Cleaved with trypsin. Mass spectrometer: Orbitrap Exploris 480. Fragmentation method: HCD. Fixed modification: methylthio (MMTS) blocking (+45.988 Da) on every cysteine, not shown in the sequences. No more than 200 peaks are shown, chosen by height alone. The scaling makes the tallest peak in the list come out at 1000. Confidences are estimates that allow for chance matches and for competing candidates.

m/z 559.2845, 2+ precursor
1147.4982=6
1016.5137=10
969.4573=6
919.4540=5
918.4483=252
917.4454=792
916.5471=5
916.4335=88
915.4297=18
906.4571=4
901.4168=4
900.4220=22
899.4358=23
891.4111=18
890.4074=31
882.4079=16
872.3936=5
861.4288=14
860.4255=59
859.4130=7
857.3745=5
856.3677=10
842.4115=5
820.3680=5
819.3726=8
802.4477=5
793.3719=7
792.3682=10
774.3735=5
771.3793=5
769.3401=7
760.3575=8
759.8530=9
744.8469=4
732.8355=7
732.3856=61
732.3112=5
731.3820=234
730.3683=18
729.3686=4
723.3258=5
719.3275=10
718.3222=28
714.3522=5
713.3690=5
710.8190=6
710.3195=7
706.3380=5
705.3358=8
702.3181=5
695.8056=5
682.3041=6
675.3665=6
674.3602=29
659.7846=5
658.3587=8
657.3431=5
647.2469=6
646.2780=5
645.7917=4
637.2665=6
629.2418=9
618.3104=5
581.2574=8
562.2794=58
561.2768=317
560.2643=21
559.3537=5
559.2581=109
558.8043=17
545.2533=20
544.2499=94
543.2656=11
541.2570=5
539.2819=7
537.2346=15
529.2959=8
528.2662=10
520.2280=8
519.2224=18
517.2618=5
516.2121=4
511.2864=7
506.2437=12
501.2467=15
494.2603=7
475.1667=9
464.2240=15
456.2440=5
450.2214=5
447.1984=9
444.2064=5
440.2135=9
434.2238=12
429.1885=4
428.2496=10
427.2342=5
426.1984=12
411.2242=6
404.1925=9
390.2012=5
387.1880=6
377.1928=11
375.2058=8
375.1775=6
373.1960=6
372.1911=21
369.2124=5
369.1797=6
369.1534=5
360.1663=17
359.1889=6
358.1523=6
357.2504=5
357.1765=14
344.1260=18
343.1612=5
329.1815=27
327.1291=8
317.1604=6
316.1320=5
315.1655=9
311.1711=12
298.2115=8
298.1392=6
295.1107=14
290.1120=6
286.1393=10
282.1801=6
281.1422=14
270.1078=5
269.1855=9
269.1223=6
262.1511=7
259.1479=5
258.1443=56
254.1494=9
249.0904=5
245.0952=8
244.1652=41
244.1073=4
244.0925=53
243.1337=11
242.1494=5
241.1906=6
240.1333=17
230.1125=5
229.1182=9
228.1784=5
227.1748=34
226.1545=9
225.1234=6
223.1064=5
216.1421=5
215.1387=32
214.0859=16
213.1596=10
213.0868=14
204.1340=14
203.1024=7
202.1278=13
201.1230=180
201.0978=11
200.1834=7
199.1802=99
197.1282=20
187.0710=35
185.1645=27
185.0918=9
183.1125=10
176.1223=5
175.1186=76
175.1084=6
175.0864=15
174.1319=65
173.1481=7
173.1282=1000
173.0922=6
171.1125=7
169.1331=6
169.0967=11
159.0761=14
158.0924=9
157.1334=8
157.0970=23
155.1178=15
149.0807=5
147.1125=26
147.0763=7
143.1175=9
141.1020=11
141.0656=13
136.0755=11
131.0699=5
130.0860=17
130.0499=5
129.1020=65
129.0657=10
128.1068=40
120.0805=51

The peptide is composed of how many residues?
Length: 10 residues.

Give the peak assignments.
| m/z | ion |
|---|---|
| 175.1186 | y1 |
| 377.1928 | y2 |
| 464.2240 | y3 |
| 561.2768 | y4 |
| 674.3602 | y5 |
| 731.3820 | y6 |
| 860.4255 | y7 |
| 917.4454 | y8 |
| 1016.5137 | y9 |
| 201.1230 | b2 |
| 258.1443 | b3 |
| 387.1880 | b4 |
| 444.2064 | b5 |
| 158.0924 | y1-17 |
| 360.1663 | y2-17 |
| 447.1984 | y3-17 |
| 543.2656 | y4-18 |
| 544.2499 | y4-17 |
| 713.3690 | y6-18 |
| 714.3522 | y6-17 |
| 842.4115 | y7-18 |
| 899.4358 | y8-18 |
| 900.4220 | y8-17 |
| 450.2214 | y8-18(2+) |
| 183.1125 | b2-18 |
| 240.1333 | b3-18 |
| 369.1797 | b4-18 |
| 426.1984 | b5-18 |
| 539.2819 | b6-18 |
| 173.1282 | a2 |
| 359.1889 | a4 |
| 129.1020 | int VG-28 |
| 143.1175 | int GL-28 |
| 157.0970 | int VG |
| 159.0761 | int GE-28 |
| 171.1125 | int GL |
| 185.0918 | int PS |
| 187.0710 | int GE |
| 244.0925 | int GEG |
| 286.1393 | int VGE |
| 290.1120 | int SW(ox) |
| 343.1612 | int VGEG |
| 357.1765 | int GEGL |
| 174.1319 | a2 isotope |
| 176.1223 | y1 isotope |
| 202.1278 | b2 isotope |
| 245.0952 | int GEG isotope |
| 259.1479 | b3 isotope |
| 545.2533 | y4-17 isotope |
| 562.2794 | y4 isotope |
| 675.3665 | y5 isotope |
| 732.3856 | y6 isotope |
| 861.4288 | y7 isotope |
| 918.4483 | y8 isotope |
| 919.4540 | y8 2nd isotope |

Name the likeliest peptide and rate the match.
TVGEGLPSW(ox)R
Confidence: high

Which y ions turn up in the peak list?
y1, y2, y3, y4, y5, y6, y7, y8 and y9.

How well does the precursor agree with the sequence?
With a calculated m/z of 559.2855, the error comes to -1.7 ppm.